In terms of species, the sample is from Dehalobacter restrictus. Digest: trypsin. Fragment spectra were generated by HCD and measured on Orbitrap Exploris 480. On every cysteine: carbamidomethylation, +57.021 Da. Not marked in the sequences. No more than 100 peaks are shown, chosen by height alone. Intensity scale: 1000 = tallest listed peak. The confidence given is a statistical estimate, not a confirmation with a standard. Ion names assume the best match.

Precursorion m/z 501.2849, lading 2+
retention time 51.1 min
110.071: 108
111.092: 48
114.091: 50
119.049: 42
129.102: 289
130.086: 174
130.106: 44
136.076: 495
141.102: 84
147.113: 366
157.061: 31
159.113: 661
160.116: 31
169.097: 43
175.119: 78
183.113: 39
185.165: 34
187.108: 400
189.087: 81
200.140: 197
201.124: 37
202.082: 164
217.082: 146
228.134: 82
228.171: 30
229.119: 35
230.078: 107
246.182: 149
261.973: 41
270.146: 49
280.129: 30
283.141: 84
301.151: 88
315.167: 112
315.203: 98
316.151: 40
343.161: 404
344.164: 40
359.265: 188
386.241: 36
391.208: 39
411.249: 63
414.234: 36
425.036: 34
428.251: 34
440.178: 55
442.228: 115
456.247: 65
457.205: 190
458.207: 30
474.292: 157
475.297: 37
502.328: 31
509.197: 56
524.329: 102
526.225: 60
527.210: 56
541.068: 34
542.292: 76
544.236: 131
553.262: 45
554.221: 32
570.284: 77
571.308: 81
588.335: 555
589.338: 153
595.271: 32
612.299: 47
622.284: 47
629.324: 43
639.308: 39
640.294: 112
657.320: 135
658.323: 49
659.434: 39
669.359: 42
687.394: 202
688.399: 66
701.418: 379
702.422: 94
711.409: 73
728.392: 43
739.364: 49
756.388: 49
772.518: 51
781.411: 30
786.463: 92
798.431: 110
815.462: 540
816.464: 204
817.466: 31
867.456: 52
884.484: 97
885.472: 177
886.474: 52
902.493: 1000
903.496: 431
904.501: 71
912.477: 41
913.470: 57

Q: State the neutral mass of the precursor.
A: 1000.555 Da, found by subtracting 1.00728 from the m/z and multiplying the difference by 2.

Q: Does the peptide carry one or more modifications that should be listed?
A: No modification to report.

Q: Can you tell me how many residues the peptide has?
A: It contains 9 residues.

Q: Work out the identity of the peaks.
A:
m/z 147.113: y1 +K
m/z 246.182: y2 +V
m/z 359.265: y3 +L
m/z 474.292: y4 +D
m/z 588.335: y5 +N
m/z 701.418: y6 +I
m/z 815.462: y7 +N
m/z 902.493: y8 +S
m/z 187.108: b2 +VS
m/z 301.151: b3 +N
m/z 414.234: b4 +I
m/z 756.388: b7 +NDL
m/z 129.102: y1-H2O
m/z 130.086: y1-NH3
m/z 228.171: y2-H2O
m/z 571.308: y5-NH3
m/z 798.431: y7-NH3
m/z 884.484: y8-H2O
m/z 885.472: y8-NH3
m/z 169.097: b2-H2O
m/z 283.141: b3-H2O
m/z 739.364: b7-NH3
m/z 159.113: a2
m/z 386.241: a4
m/z 728.392: a7
m/z 200.140: NI-CO internal
m/z 201.124: DL-CO internal
m/z 202.082: SN internal
m/z 228.134: NI internal
m/z 229.119: DL internal
m/z 230.078: ND internal
m/z 315.167: SNI internal
m/z 343.161: IND internal
m/z 442.228: NDLV internal
m/z 456.247: INDL internal
m/z 457.205: NIND internal
m/z 130.106: y1-H2O isotope
m/z 160.116: a2 isotope
m/z 344.164: IND internal isotope
m/z 458.207: NIND internal isotope
m/z 475.297: y4 isotope
m/z 589.338: y5 isotope
m/z 702.422: y6 isotope
m/z 816.464: y7 isotope
m/z 817.466: y7 2nd isotope
m/z 886.474: y8-NH3 isotope
m/z 903.496: y8 isotope
m/z 904.501: y8 2nd isotope

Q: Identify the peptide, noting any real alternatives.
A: VSNINDLVK
How sure: 0.99
Next best: none

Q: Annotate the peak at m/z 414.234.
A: At m/z 414.234 the ion is b4, which denotes the first 4 residues (VSNI), charge 1+.

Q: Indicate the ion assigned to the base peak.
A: Ion: y8. m/z: 902.493. Corresponds to the last 8 residues (SNINDLVK), charge 1+.

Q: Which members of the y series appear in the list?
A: y1, y2, y3, y4, y5, y6, y7 and y8.

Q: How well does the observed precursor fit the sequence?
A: With a calculated m/z of 501.2849, the error comes to -0.1 ppm.